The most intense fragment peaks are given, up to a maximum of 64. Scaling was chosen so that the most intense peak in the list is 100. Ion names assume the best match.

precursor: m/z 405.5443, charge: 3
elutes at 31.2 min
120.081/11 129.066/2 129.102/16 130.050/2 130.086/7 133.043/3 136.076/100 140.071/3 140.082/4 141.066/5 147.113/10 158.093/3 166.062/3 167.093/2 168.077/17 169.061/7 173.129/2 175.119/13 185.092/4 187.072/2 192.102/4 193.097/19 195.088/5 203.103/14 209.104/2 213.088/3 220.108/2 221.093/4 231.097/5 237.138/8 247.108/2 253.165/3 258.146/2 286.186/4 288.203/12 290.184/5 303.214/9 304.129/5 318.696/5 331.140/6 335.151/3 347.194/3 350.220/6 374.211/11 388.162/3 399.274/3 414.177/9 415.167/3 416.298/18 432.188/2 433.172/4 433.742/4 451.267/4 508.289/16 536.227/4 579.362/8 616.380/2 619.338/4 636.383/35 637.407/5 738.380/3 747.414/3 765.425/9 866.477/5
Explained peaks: 147.113 is y1 +K | 303.214 is y2 +R | 416.298 is y3 +L | 579.362 is y4 +Y | 290.184 is y4^2 | 636.383 is y5 +G | 318.696 is y5^2 | 765.425 is y6 +E | 866.477 is y7 +T | 433.742 is y7^2 | 129.102 is y1-H2O | 130.086 is y1-NH3 | 286.186 is y2-NH3 | 399.274 is y3-NH3 | 747.414 is y6-H2O | 374.211 is y6-H2O^2 | 168.077 is b2-H2O | 169.061 is b2-NH3 | 331.140 is b3-H2O | 432.188 is b4-H2O | 433.172 is b4-NH3 | 158.093 is a2 | 187.072 is internal-EG | 193.097 is internal-GY-CO | 203.103 is internal-TE-CO | 213.088 is internal-TE-H2O | 221.093 is internal-GY | 231.097 is internal-TE | 136.076 is Y immonium
Sequences that fit:
- QGYTEGYLRK, 99%
Modified residues: none | Elemental formula: C54H83N15O17 | Calculated monoisotopic mass: 1213.6091 Da | Matched intensity: 66% | Protein match: Hydro-lyase, tartrate/fumarate family, alpha subunit (TDE_1520, Q73MI8) | Residues: 99-108 | Precursor neutral mass: 1213.611 Da | Residues the ladder does not order: Q1-Y3

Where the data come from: Derived from Treponema denticola ATCC 35405. Sample conditions: strain: ATCC 35405. Digestion was done with trypsin. Measured on Q Exactive (HCD).